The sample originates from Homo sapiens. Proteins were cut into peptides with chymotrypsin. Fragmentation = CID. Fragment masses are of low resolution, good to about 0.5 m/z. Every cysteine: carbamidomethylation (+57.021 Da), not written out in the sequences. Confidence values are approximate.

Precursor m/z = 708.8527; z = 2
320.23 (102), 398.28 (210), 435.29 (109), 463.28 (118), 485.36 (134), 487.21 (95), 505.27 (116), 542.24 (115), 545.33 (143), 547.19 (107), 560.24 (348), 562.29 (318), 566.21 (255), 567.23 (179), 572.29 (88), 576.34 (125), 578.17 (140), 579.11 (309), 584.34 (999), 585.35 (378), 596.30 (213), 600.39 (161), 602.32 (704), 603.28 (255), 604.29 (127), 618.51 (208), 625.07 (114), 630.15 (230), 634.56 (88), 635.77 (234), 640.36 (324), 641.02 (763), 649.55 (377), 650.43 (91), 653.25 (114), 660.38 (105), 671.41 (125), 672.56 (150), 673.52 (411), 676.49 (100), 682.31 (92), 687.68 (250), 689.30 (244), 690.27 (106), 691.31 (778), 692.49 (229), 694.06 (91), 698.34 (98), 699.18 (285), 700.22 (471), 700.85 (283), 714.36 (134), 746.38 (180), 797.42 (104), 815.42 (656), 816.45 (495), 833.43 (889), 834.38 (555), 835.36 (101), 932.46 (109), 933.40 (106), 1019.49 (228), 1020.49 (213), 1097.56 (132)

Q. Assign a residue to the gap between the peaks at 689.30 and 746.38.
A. Between the peaks lies a gap of 57.08, matching glycine (G), for which the residue mass is 57.02.

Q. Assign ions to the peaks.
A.
- 320.23: y3
- 505.27: y5
- 602.32: y6
- 689.30: y7
- 746.38: y8
- 833.43: y9
- 932.46: y10
- 1019.49: y11
- 398.28: b4
- 485.36: b5
- 584.34: b6
- 671.41: b7
- 815.42: b9
- 1097.56: b12
- 653.25: b7-H2O
- 797.42: b9-H2O
- 700.22: precursor-H2O++
- 585.35: b6 iso1
- 603.28: y6 iso1
- 690.27: y7 iso1
- 834.38: y9 iso1

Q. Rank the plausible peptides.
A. TQPASVSGSPGQSIT
Probability: 99%

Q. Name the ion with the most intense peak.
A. m/z 584.34, ion b6, the first 6 residues (TQPASV), charge 1+.

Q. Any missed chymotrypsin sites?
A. Missed sites: 0.

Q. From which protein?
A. Immunoglobulin lambda variable 2-14 (IGLV2-14, P01704), residues 24 to 38 (other genes whose proteins hold it: 1).